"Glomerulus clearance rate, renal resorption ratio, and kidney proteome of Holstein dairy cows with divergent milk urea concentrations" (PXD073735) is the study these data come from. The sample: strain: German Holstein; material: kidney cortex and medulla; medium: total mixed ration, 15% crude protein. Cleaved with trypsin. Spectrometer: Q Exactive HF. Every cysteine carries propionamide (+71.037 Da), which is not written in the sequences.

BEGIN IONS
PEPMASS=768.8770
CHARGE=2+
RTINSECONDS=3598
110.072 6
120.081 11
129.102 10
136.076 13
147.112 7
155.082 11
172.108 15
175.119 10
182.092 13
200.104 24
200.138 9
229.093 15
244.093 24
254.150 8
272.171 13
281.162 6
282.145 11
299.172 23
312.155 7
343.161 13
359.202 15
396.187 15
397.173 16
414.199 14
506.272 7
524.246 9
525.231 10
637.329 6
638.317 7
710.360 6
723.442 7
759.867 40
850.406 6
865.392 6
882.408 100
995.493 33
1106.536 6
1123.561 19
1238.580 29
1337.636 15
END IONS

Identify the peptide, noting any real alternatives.
QAVDQIN[Deamidated]GGFFSPR
Confidence: 90%

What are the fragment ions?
[(175.12, "y_1"), (272.17, "y_2"), (359.20, "y_3"), (506.27, "y_4"), (710.36, "y_6"), (882.41, "y_8"), (995.49, "y_9"), (1123.56, "y_10"), (1238.58, "y_11"), (1337.64, "y_12"), (200.10, "b_2"), (299.17, "b_3"), (414.20, "b_4"), (865.39, "y_8-NH3"), (1106.54, "y_10-NH3"), (182.09, "b_2-H2O"), (281.16, "b_3-H2O"), (282.15, "b_3-NH3"), (396.19, "b_4-H2O"), (397.17, "b_4-NH3"), (524.25, "b_5-H2O"), (525.23, "b_5-NH3"), (637.33, "b_6-H2O"), (638.32, "b_6-NH3"), (172.11, "a_2"), (759.87, "p-H2O++"), (244.09, "int(DQ)"), (343.16, "int(VDQ)"), (120.08, "F immonium")]